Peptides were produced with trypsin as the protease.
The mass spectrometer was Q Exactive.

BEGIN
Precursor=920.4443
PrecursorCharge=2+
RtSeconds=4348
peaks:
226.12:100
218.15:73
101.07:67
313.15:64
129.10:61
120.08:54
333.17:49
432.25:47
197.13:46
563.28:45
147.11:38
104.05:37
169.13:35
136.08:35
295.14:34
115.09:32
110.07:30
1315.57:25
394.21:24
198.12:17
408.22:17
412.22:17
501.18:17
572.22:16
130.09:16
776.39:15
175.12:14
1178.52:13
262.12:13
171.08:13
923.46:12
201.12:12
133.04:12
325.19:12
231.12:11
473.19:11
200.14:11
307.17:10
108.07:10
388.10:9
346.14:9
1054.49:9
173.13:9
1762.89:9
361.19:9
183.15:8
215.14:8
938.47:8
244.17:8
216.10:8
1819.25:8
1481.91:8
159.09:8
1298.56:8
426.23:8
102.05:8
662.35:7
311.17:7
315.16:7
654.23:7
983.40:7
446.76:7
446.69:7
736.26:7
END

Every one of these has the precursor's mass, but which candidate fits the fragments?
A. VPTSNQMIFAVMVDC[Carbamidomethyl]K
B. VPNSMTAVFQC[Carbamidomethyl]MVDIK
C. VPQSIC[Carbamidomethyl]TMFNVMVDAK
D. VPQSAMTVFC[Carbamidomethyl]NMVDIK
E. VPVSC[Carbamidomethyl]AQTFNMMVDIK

Candidate C. Matched b and y ion counts: 2 for A, 3 for B, 14 for C, 5 for D and 2 for E.

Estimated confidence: confident, 99%
Peaks accounted for: immonium Q (101.07), immonium M (104.05), immonium F (120.08), y1-H2O (129.10), y1-NH3 (130.09), immonium C(cam) (133.04), y1 (147.11), a2 (169.13), b2 (197.13), int PQ-CO (198.12), y2-H2O (200.14), y2-NH3 (201.12), int QS (216.10), y2 (218.15), int PQ (226.12), int VM (231.12), int FN (262.12), int PQS-H2O (295.14), b3-H2O (307.17), int PQS (313.15), y3-H2O (315.16), b3 (325.19), y3 (333.17), int MVD (346.14), int FNV (361.19), b4-H2O (394.21), b4 (412.22), int PQSI (426.23), y4 (432.25), y5 (563.28), y6 (662.35), y7 (776.39), y8 (923.46), y9 (1054.49), b10 (1178.52), y11-NH3 (1298.56), y11 (1315.57)